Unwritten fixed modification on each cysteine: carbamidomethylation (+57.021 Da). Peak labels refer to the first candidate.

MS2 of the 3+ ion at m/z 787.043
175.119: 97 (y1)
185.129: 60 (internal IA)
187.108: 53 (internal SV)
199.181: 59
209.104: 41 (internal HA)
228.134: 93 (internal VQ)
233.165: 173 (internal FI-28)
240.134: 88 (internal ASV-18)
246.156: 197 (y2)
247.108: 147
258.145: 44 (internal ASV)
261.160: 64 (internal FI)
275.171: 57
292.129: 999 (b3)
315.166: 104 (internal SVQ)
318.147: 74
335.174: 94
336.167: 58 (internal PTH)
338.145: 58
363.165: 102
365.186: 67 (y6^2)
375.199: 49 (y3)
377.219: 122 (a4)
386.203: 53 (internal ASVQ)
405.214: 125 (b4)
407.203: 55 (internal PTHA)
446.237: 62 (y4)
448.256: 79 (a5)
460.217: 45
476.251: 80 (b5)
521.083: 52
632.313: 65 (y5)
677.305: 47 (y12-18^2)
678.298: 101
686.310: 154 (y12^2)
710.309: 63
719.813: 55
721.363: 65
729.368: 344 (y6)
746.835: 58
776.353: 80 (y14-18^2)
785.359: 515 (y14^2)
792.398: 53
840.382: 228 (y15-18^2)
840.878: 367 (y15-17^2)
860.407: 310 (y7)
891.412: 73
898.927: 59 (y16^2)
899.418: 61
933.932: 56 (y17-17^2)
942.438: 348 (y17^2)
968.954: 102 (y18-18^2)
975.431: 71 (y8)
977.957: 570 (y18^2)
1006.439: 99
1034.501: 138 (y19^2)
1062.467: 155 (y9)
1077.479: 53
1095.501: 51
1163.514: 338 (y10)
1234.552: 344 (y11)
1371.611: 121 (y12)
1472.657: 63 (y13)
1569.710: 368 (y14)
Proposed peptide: SGFIASVQPTHATSDMPWAEAR (prob. 0.99)
Chemical formula: C103H155N29O33S | Theoretical neutral mass: 2358.1063 Da | Intensity explained: 84% | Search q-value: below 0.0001 | Protein: Lipoprotein (MXAN_0659, Q1DEJ6) | Protein positions: 447-468 | Precursor neutral mass: 2358.107 Da | Stretches of unproven order: S1-F3, V7-Q8
Likely interfering peptide: IISNIYYPGFNADNVNTQCR, charge 3, m/z 787.04; its peaks: y5 678.298, y7 891.412, y8 1006.439, y9 1077.479

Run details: Sample species: Myxococcus xanthus DK 1622. Peptides were generated by digestion with trypsin. The mass spectrometer used for acquisition was Q Exactive.